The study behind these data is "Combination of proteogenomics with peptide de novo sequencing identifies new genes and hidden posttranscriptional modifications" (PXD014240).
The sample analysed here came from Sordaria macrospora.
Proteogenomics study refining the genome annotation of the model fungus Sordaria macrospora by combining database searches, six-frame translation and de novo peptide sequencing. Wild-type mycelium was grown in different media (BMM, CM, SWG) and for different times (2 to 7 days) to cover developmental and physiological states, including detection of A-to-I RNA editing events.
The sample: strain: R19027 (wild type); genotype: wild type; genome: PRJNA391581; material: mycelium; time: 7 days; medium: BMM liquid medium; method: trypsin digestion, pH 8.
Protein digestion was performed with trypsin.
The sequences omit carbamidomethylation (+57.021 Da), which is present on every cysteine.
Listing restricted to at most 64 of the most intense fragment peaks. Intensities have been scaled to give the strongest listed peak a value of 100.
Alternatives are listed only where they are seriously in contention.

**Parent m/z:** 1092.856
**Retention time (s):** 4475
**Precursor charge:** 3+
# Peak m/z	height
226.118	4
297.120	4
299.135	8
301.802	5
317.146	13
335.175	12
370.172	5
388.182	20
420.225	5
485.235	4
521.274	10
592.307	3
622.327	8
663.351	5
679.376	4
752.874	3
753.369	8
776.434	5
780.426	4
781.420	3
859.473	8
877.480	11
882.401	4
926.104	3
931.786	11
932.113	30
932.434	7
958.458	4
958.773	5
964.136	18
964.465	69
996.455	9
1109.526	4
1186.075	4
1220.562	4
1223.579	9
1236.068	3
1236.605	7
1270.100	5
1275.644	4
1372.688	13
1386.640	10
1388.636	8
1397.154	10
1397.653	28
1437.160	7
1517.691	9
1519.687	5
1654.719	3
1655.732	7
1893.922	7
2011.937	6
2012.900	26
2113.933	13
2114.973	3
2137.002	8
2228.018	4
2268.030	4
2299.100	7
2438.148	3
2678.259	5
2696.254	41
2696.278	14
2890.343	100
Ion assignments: b3-18 (299.14) | b3 (317.15) | y3 (335.18) | b4-18 (370.17) | b4 (388.18) | int PPPQ (420.23) | b5 (485.24) | y5 (521.27) | int PPPQTA (592.31) | y6 (622.33) | y7 (753.37) | y8 (882.40) | y9 (996.46) | y10 (1109.53) | y11 (1223.58) | y12 (1386.64) | y13 (1517.69) | y14 (1654.72) | y18 (2012.90) | y19 (2113.93) | y25-17 (2678.26)
Peptide call: TSQAPPPQTAALTPGGFHMYNINEMTSVMGK
Match confidence: 99%
Other possibilities: nothing close
PTMs: none
Formula: C142H222N38O45S3
Calculated mass: 3275.5413 Da
Matched intensity: 27%
Stretches of unproven order: T1-Q3, P6-L12, P14-F17, S27-V28, M29-K31